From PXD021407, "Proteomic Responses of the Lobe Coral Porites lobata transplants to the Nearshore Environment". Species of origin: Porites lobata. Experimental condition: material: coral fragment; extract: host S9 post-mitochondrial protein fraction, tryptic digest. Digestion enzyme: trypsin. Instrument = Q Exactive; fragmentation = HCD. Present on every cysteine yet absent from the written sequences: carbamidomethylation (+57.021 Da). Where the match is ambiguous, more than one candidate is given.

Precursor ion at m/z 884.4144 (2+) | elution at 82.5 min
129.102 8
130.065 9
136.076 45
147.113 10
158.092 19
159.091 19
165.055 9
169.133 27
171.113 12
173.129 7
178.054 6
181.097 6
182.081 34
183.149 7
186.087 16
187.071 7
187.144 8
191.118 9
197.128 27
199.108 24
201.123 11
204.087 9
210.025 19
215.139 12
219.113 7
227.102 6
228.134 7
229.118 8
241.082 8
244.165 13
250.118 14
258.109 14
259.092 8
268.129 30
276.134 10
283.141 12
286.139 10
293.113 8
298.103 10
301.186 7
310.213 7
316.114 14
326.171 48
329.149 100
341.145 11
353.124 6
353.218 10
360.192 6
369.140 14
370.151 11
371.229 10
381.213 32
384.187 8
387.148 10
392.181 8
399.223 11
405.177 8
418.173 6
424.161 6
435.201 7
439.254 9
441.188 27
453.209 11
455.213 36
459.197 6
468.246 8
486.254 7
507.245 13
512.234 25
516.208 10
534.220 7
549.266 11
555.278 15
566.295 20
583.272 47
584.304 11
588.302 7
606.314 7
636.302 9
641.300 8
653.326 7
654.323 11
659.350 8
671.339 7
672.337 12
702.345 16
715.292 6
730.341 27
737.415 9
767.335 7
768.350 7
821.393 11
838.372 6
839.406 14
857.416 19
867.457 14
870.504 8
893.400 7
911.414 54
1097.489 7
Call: NAPTSISWPVEEGAFY
Confidence: confident
Theoretical neutral mass: 1766.8152 Da
Matched intensity: 50%
Backbone bonds with an ion: 9 of 15
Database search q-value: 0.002
Species: Porites lobata
Order taken from the database: N1-A2, S5-I6, P9-V10, E11-A14
Explained peaks:
* 136.076 = imm(Y)
* 158.092 = a2
* 159.091 = imm(W)
* 182.081 = y1
* 186.087 = b2
* 258.109 = internal EGA
* 268.129 = internal PTS-H2O
* 276.134 = internal GAF
* 283.141 = b3
* 286.139 = internal PTS
* 298.103 = internal EEG-H2O
* 316.114 = internal EEG
* 326.171 = internal PVE
* 329.149 = y2
* 384.187 = b4
* 387.148 = internal EEGA
* 399.223 = internal PTSI
* 405.177 = internal EGAF
* 453.209 = b5-H2O
* 455.213 = internal PVEE
* 486.254 = internal PTSIS
* 512.234 = internal PVEEG
* 566.295 = b6-H2O
* 583.272 = internal PVEEGA
* 584.304 = b6
* 653.326 = b7-H2O
* 671.339 = b7
* 672.337 = internal PTSISW
* 715.292 = y6
* 839.406 = b8-H2O
* 857.416 = b8
* 893.400 = y8-H2O
* 911.414 = y8
* 1097.489 = y9